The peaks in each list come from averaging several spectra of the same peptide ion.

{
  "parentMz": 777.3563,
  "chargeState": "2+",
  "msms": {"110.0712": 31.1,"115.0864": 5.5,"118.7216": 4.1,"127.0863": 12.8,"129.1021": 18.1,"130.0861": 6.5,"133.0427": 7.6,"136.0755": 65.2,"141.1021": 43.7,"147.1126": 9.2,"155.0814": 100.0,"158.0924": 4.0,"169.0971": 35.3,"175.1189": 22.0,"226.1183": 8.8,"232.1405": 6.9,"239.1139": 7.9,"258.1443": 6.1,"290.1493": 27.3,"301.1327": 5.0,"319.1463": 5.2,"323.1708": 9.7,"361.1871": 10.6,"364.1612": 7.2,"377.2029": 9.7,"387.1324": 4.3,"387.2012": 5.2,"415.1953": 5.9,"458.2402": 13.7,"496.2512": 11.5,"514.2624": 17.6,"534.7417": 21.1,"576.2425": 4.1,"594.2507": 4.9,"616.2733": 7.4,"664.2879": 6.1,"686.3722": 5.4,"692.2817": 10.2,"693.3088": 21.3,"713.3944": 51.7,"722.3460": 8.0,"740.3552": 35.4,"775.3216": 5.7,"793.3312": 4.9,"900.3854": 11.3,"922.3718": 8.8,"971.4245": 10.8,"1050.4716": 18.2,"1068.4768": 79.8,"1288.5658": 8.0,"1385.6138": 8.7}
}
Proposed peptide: PAPGYPAC[Carbamidomethyl]PEHTEK
Estimated confidence: firm
Chemical formula: C68H100N18O22S; Protein: Methionine synthase (metH, P13009); Protein's organism: Escherichia coli; Residues the ladder does not order: P1-A2, P9-E10, T12-E13
Peak labels:
110.0712,immonium H
127.0863,internal PG-CO
129.1021,y1-H2O
130.0861,y1-NH3
133.0427,immonium C(cam)
136.0755,immonium Y
141.1021,a2
147.1126,y1
155.0814,internal PG
169.0971,b2
226.1183,internal APG
239.1139,internal HT
258.1443,y2-H2O
323.1708,b4
364.1612,internal PEH
377.2029,y3
387.1324,internal C[Carbamidomethyl]PE
415.1953,internal PGYP
496.2512,y4-H2O
514.2624,y4
534.7417,y9++
594.2507,internal PEHTE
616.2733,y10++
692.2817,internal PAC[Carbamidomethyl]PEH
693.3088,y12++
722.3460,y6-H2O
740.3552,y6
900.3854,y7
971.4245,y8
1050.4716,y9-H2O
1068.4768,y9
1288.5658,y11
1385.6138,y12

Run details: Sampled organism(s): Escherichia coli. The experiment used HCD for fragmentation.